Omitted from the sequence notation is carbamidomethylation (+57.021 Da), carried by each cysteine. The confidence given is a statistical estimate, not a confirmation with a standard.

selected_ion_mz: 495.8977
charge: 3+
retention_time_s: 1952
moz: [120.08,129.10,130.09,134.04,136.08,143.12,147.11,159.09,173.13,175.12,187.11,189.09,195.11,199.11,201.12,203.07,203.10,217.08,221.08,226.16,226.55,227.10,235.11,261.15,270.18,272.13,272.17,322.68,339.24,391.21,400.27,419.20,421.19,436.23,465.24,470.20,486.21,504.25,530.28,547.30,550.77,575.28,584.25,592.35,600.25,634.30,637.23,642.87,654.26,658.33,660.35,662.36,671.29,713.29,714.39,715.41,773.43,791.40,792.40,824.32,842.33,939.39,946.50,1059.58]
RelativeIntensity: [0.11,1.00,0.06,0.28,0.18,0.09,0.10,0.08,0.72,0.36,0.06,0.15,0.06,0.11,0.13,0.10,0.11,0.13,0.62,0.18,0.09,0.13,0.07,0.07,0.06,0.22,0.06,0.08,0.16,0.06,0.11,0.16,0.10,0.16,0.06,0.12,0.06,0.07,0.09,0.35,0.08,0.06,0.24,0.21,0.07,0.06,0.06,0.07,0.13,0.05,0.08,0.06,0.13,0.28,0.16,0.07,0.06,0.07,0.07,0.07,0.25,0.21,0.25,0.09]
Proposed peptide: RDFKPEEYMDR
Chance of being right: 0.99
Modifications: none
Cleavages seen: 8 of 10
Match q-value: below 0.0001
Taxon: Fervidobacterium pennivorans
Peptide ends: one end was not made by the enzyme
Residues the ladder does not order: R1-D2, M9-D10
Ion assignments:
- 120.08: imm F
- 136.08: imm Y
- 175.12: y1
- 272.13: b2
- 322.68: b5(2+)
- 391.21: a3
- 419.20: b3
- 421.19: y3
- 470.20: y7(2+)
- 547.30: b4
- 584.25: y4
- 713.29: y5
- 824.32: y6-H2O
- 842.33: y6
- 939.39: y7

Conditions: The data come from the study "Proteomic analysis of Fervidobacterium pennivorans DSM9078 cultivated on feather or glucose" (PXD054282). Sample from Fervidobacterium pennivorans DSM 9078. Sample details: strain: DSM 9078; genome: CP003260. Proteins were proteolysed with trypsin. Recorded on Orbitrap Exploris 480.